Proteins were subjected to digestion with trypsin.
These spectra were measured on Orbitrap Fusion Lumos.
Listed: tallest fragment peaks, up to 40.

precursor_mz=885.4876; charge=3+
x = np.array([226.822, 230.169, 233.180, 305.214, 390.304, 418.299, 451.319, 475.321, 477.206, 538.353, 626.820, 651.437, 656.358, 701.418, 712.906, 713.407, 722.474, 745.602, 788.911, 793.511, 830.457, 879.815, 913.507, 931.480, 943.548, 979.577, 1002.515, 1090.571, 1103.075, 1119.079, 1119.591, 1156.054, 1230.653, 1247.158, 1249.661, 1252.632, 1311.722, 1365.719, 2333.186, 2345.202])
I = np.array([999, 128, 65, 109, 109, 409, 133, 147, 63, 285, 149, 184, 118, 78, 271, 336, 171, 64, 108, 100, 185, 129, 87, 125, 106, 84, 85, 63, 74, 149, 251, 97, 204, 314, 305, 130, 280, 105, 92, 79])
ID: unidentified
Observed mass: 2653.441 Da